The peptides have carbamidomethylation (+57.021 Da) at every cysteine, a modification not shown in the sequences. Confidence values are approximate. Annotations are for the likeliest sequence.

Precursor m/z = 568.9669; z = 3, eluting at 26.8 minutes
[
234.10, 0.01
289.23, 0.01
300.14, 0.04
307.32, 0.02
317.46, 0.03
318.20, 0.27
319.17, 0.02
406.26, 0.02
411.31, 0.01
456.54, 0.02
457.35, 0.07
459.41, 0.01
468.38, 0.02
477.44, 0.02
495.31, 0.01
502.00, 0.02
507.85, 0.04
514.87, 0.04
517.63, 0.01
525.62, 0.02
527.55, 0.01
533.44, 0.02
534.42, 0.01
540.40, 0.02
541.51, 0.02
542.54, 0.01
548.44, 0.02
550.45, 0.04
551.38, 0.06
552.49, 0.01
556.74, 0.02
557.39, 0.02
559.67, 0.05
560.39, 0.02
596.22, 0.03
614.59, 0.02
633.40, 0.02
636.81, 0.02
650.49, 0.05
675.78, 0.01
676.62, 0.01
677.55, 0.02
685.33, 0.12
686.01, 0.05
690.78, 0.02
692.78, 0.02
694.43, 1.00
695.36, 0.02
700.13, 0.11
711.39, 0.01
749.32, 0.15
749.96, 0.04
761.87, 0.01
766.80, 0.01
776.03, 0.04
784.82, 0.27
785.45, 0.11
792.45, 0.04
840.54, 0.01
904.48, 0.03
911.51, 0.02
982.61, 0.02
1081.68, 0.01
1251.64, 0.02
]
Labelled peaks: y2 +YK[Label:13C(6)15N(2)] 318.20, y5 +AED 633.40, y5++ 317.46, y8++ +SGK[Label:13C(6)15N(2)] 457.35, y9++ +D 514.87, y12++ +AAE 650.49, y13++ +V 700.13, y14++ +V 749.32, y15++ +A 784.82, b5 477.44, b6 +A 548.44, b7 +E 677.55, b8 +D 792.45, b14++ 694.43, y2-H2O 300.14, b14-H2O++ 685.33
Best candidate: K[Label:13C(6)15N(2)]AVVAAEDSGK[Label:13C(6)15N(2)]AEDYK[Label:13C(6)15N(2)] - 99%
Modifications: a heavy SILAC label on K1, a heavy SILAC label on K11 and a heavy SILAC label on K16
Formula: C54[13C]18H117N13[15N]6O27
Mass error: -0.2 ppm
Explained intensity: 67%
Bonds covered: 10 of 15
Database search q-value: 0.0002
Protein match: Uncharacterized protein SAV0968 (SAV0968, Q99VC2)
Protein positions: 62-77
Protein's organism: Staphylococcus aureus
Neutral mass: 1703.879 Da
Residues whose order the peaks leave open: S9-K11, A12-D14, Y15-K16

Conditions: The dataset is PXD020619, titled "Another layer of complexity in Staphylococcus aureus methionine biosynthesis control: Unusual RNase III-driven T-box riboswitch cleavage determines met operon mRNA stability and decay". The sample analysed here came from Staphylococcus aureus subsp. aureus str. Newman. Cleavage enzyme: trypsin. Note that fragmentation was by CID. MS2 resolution: low (0.5 m/z tolerance).